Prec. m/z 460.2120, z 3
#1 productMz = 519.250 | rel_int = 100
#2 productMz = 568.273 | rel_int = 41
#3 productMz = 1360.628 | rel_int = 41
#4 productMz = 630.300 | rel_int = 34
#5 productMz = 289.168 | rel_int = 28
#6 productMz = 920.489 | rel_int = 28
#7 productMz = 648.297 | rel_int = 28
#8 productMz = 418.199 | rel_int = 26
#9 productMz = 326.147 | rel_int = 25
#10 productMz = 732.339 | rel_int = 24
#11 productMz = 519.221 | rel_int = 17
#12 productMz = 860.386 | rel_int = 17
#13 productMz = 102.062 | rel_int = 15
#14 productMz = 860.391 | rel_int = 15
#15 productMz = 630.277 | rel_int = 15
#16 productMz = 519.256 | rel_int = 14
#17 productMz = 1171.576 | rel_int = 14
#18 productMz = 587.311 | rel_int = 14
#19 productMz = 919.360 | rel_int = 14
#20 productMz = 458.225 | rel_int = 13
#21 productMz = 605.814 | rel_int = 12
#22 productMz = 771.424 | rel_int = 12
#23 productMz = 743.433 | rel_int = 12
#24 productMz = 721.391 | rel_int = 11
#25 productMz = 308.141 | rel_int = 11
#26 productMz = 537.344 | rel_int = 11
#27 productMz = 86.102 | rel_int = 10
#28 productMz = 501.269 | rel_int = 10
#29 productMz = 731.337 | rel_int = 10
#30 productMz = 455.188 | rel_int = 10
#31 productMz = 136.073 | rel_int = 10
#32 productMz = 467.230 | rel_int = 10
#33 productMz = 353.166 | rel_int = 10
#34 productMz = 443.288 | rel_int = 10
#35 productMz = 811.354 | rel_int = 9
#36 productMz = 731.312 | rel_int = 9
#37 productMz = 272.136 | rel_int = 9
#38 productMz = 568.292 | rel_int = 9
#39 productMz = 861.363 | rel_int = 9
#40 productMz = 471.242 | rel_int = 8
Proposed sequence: TSHIEYETENR (0.99)
PTMs: none
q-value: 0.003
Protein: Elongation factor Tu (tuf, P56003)
Location: 65-75
Species: Helicobacter pylori
Order not fixed by the main ion series: T1-H3, I4-E5, E9-R11
Peak identities:
#1 productMz = 519.250 | rel_int = 100 | id = y4
#2 productMz = 568.273 | rel_int = 41 | id = b5
#3 productMz = 1360.628 | rel_int = 41 | id = n/a
#4 productMz = 630.300 | rel_int = 34 | id = n/a
#5 productMz = 289.168 | rel_int = 28 | id = n/a
#6 productMz = 920.489 | rel_int = 28 | id = n/a
#7 productMz = 648.297 | rel_int = 28 | id = y5
#8 productMz = 418.199 | rel_int = 26 | id = y3
#9 productMz = 326.147 | rel_int = 25 | id = b3
#10 productMz = 732.339 | rel_int = 24 | id = n/a
#11 productMz = 519.221 | rel_int = 17 | id = n/a
#12 productMz = 860.386 | rel_int = 17 | id = b7
#13 productMz = 102.062 | rel_int = 15 | id = n/a
#14 productMz = 860.391 | rel_int = 15 | id = n/a
#15 productMz = 630.277 | rel_int = 15 | id = y5-H2O
#16 productMz = 519.256 | rel_int = 14 | id = n/a
#17 productMz = 1171.576 | rel_int = 14 | id = n/a
#18 productMz = 587.311 | rel_int = 14 | id = n/a
#19 productMz = 919.360 | rel_int = 14 | id = n/a
#20 productMz = 458.225 | rel_int = 13 | id = n/a
#21 productMz = 605.814 | rel_int = 12 | id = n/a
#22 productMz = 771.424 | rel_int = 12 | id = n/a
#23 productMz = 743.433 | rel_int = 12 | id = n/a
#24 productMz = 721.391 | rel_int = 11 | id = n/a
#25 productMz = 308.141 | rel_int = 11 | id = b3-H2O
#26 productMz = 537.344 | rel_int = 11 | id = n/a
#27 productMz = 86.102 | rel_int = 10 | id = n/a
#28 productMz = 501.269 | rel_int = 10 | id = n/a
#29 productMz = 731.337 | rel_int = 10 | id = b6
#30 productMz = 455.188 | rel_int = 10 | id = n/a
#31 productMz = 136.073 | rel_int = 10 | id = Imm-Y
#32 productMz = 467.230 | rel_int = 10 | id = n/a
#33 productMz = 353.166 | rel_int = 10 | id = n/a
#34 productMz = 443.288 | rel_int = 10 | id = n/a
#35 productMz = 811.354 | rel_int = 9 | id = y6
#36 productMz = 731.312 | rel_int = 9 | id = n/a
#37 productMz = 272.136 | rel_int = 9 | id = y2-NH3
#38 productMz = 568.292 | rel_int = 9 | id = n/a
#39 productMz = 861.363 | rel_int = 9 | id = n/a
#40 productMz = 471.242 | rel_int = 8 | id = n/a

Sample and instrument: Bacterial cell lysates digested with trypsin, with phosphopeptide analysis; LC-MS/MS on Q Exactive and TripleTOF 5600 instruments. Sample details: organism: Helicobacter pylori. Proteins were cut into peptides with trypsin.